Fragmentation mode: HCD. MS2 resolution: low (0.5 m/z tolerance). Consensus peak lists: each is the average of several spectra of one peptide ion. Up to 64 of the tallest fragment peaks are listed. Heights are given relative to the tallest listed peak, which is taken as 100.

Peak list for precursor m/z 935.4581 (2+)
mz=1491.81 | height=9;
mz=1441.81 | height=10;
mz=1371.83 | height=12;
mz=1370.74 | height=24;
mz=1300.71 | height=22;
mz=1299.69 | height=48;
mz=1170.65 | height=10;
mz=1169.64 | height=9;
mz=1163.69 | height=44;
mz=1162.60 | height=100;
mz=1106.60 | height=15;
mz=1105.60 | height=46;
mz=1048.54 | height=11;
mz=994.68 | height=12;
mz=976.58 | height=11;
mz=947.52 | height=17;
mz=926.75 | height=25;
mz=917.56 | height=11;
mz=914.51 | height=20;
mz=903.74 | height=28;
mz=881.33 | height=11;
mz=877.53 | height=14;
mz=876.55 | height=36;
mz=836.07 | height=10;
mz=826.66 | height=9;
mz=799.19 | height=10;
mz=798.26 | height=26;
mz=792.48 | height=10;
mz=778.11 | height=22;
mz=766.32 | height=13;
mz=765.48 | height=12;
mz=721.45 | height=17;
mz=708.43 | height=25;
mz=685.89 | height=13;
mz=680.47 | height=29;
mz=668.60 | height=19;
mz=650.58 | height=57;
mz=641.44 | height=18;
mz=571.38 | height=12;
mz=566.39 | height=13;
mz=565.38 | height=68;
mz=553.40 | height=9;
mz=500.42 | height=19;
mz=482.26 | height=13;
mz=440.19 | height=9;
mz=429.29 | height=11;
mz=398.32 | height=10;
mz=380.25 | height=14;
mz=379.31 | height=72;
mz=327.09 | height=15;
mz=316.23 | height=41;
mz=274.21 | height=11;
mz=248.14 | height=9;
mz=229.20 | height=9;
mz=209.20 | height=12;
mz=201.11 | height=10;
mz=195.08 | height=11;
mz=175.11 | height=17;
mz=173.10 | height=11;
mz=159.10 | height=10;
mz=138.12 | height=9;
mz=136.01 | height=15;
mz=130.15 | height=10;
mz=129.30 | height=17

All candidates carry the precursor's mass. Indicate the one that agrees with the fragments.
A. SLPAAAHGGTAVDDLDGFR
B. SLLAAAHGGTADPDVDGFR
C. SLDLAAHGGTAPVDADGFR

C
b and y ions that find a matching peak: 6 for A, 9 for B and 26 for C.

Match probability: 0.99
Interpreted peaks: 175.11 = y1, 379.31 = y3, 565.38 = y5, 876.55 = y8, 947.52 = y9, 1048.54 = y10, 1105.60 = y11, 1162.60 = y12, 1299.69 = y13, 650.58 = y13(2+), 1370.74 = y14, 685.89 = y14(2+), 1441.81 = y15, 721.45 = y15(2+), 778.11 = y16(2+), 201.11 = b2, 316.23 = b3, 429.29 = b4, 500.42 = b5, 571.38 = b6, 708.43 = b7, 765.48 = b8, 994.68 = b11, 1491.81 = b16, 482.26 = b5-H2O, 553.40 = b6-H2O, 976.58 = b11-H2O, 680.47 = y6 or a7, 926.75 = p-H2O(2+), 380.25 = y3 M+1, 566.39 = y5 M+1, 877.53 = y8 M+1, 1106.60 = y11 M+1, 1163.69 = y12 M+1, 1300.71 = y13 M+1, 1371.83 = y14 M+1